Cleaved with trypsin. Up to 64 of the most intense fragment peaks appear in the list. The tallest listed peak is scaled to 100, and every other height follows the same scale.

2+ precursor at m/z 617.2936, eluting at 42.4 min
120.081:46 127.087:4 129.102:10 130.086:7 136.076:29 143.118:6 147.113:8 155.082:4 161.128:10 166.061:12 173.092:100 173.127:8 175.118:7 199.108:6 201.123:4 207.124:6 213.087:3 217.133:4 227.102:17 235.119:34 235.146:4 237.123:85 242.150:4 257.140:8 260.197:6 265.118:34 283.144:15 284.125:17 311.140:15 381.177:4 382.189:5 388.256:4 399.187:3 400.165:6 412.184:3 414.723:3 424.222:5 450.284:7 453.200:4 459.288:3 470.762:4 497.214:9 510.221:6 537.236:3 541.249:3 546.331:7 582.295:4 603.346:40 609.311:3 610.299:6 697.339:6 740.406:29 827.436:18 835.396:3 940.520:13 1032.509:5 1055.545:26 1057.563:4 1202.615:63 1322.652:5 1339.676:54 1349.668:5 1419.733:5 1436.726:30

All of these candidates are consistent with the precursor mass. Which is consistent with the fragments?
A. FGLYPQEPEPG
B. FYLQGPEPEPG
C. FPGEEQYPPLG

FYLQGPEPEPG, candidate B.

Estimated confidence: very high, 99%
Fragment matches:
ion	m/z
y2	173.092
y4	399.187
b2	311.140
b3	424.222
b5	609.311
b7	835.396
y2-H2O	155.082
y3-H2O	284.125
y4-H2O	381.177
y5-H2O	510.221
a2	283.144
int(QGPE)	412.184
int(PEPE)	453.200
imm(F)	120.081
imm(Y)	136.076